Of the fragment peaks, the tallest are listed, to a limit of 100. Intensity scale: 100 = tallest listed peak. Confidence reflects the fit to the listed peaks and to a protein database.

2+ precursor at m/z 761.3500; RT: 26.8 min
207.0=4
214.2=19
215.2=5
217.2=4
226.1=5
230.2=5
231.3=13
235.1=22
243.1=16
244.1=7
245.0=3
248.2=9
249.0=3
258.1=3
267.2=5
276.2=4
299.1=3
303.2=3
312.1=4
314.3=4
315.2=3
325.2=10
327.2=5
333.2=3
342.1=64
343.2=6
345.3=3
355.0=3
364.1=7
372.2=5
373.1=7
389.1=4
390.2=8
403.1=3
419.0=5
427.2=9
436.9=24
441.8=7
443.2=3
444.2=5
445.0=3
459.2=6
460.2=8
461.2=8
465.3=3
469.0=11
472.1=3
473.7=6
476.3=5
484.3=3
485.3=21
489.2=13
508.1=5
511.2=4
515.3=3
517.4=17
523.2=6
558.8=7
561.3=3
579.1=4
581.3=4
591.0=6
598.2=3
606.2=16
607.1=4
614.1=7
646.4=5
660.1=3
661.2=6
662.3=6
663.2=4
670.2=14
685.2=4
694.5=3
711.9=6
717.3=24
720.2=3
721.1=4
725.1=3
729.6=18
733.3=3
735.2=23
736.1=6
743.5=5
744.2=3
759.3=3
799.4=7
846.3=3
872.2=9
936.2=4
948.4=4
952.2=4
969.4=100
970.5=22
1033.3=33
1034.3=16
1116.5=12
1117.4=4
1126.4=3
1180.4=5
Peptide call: VNQFPHEFSGGM(ox)R (confidence 99%)
Molecular formula: C66H96N20O20S; Precursor mass error: +1.6 ppm; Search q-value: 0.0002; Organism: Bacillus subtilis; Order not fixed by the main ion series: V1-N2, H6-E7, S9-R13
Fragment matches: b3 = 342.1, y9 = 1033.3, b2 = 214.2, y9++ = 517.4, y9 13C = 1034.3, y6 = 670.2, b4 = 489.2, y8++ = 469.0, b3-NH3 = 325.2, a4 = 461.2, y5 = 523.2, y10 = 1180.4

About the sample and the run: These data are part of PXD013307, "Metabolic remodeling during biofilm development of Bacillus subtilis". Species of origin: Bacillus subtilis subsp. subtilis NCIB 3610 = ATCC 6051 = DSM 10. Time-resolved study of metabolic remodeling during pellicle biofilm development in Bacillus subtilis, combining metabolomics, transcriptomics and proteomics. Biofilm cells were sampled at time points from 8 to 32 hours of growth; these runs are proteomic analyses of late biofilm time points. Conditions of this sample: strain: NCIB 3610; material: pellicle biofilm cells; time: 28 h. Proteins were proteolysed with trypsin. The spectra were recorded with HCD fragmentation. Low-resolution MS/MS; allow 0.5 m/z on fragment masses.